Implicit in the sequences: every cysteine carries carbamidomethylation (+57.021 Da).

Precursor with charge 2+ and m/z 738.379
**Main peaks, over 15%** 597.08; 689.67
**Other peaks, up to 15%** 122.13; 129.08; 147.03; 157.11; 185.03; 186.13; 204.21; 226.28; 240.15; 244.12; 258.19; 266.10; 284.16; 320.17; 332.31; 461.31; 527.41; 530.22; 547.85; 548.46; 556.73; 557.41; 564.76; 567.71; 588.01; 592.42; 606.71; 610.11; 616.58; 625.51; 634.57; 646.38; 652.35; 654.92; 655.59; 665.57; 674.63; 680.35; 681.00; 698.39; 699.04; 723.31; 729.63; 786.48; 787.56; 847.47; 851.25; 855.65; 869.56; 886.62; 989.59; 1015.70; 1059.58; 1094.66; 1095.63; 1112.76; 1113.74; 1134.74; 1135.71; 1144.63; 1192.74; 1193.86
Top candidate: SPVEEKAKS[Phospho]PVPK [75%] / S[Phospho]PVEEKAKSPVPK [25%]
From protein: Neurofilament medium polypeptide (NEFM, P07197)
Explained peaks under the best match: 129.08 is y_1-H2O+, 147.03 is y_1+, 157.11 is a_2+, 185.03 is b_2+, 244.12 is y_2+, 266.10 is b_3-H2O+, 284.16 is b_3+, 597.08 is y_10++, 652.35 is b_6-H2O+, 689.67 is parent-H3PO4++, 723.31 is b_7-H2O+, 729.63 is parent-H2O++, 869.56 is b_8+, 1094.66 is y_10-H3PO4+, 1095.63 is y_10-H3PO4+ isotope, 1134.74 is b_11-H3PO4+, 1135.71 is b_11-H3PO4+ isotope

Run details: The sample is from Homo sapiens. Sample conditions: material: formalin-fixed paraffin-embedded brain tissue; clinical group: normal brain. Source instrument: Orbitrap Fusion Lumos. MS2 resolution: low (0.5 m/z tolerance).